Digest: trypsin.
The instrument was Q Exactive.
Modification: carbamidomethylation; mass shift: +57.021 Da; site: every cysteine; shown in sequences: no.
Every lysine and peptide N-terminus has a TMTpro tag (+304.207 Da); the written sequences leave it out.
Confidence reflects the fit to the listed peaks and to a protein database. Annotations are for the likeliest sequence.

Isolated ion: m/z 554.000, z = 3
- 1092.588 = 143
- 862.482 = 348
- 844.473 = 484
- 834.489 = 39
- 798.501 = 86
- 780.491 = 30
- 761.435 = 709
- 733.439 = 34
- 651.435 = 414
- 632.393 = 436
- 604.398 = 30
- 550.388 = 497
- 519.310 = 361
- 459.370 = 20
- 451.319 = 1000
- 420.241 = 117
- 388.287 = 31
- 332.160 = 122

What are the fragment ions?
420.24 -> b1, 451.32 -> y1, 519.31 -> b2, 550.39 -> y2, 604.40 -> a3, 632.39 -> b3, 651.44 -> y3, 733.44 -> a4, 761.44 -> b4, 780.49 -> y4-18, 798.50 -> y4, 834.49 -> a5, 844.47 -> b5-18, 862.48 -> b5, 1092.59 -> b7-18

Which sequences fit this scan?
DVLETFTVK
Est. probability: 0.99

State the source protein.
CD9 antigen (CD9, P21926), residues 171 to 179.